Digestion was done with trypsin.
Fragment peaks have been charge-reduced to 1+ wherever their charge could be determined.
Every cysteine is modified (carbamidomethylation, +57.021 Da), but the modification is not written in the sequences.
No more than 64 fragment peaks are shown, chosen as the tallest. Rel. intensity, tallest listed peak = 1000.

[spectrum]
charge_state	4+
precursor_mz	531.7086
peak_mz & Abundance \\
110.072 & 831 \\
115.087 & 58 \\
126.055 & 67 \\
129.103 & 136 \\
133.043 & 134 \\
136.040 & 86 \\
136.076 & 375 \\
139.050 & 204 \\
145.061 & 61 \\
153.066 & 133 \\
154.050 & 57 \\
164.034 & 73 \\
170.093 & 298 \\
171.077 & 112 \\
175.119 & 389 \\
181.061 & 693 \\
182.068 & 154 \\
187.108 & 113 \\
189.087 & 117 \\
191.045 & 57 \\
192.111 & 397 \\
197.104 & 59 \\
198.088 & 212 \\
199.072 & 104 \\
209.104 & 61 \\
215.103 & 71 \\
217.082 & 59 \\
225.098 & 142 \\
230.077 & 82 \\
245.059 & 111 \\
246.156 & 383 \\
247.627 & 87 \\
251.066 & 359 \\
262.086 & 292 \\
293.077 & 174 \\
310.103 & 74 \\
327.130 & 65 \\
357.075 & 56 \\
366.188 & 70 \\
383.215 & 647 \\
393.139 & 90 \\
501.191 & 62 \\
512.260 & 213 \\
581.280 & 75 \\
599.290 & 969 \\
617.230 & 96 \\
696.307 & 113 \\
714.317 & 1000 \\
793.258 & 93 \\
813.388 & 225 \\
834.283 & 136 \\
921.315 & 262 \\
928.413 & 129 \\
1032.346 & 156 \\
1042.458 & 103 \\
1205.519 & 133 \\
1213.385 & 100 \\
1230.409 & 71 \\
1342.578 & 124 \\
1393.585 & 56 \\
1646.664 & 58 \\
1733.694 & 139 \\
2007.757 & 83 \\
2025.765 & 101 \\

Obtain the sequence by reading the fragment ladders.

Neutral precursor mass: 2122.805 Da, from m/z 531.7086 at charge 4+.

y-ion series, C-terminus onward, starting at 19.018 (water plus a proton):
y1 175.119: +156.101 = R
y2 246.156: +71.037 = A
y3 383.215: +137.059 = H
y4 512.260: +129.045 = E
y5 599.290: +87.030 = S
y6 714.317: +115.027 = D
y7 813.388: +99.071 = V
y8 928.413: +115.025 = D
y9 1042.458: +114.045 = N
y10 1205.519: +163.061 = Y
y11 1342.578: +137.059 = H
y ion 1646.664: +304.086 = a gap that this step does not resolve
y ion 1733.694: +87.030 = S
From: last y ion; to: whole peptide (MH+); difference: 390.12 = a gap that this step does not resolve

These singly charged ions give only part of the sequence: (390.12 Da)S(304.086 Da)HYNDVDSEHAR.

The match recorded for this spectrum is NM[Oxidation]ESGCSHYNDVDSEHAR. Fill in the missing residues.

390.12: NM[Oxidation]E, 390.121 by calculation
304.086: GC[Carbamidomethyl]S, 304.084 by calculation
The peptide's calculated mass is 2122.807 Da.

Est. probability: 99%
Fragment assignments: imm H 110.072, imm C(cam) 133.043, imm Y 136.076, SG internal 145.061, y1 175.119, DV-CO internal 187.108, ES-CO internal 189.087, y3 2+ 192.111, SH-CO internal 197.104, b2-CH4SO 198.088, ES-H2O internal 199.072, HA internal 209.104, DV internal 215.103, ES internal 217.082, SH internal 225.098, ND internal 230.077, b2-NH3 245.059, y2 246.156, y4-H2O 2+ 247.627, b2 262.086, b3-CH4SO 327.130, y3-NH3 366.188, y3 383.215, YND internal 393.139, y4 512.260, y5-H2O 581.280, y5 599.290, y6-H2O 696.307, y6 714.317, y7 813.388, y8 928.413, y9 1042.458, y10 1205.519, y11 1342.578, y14 1646.664, y15 1733.694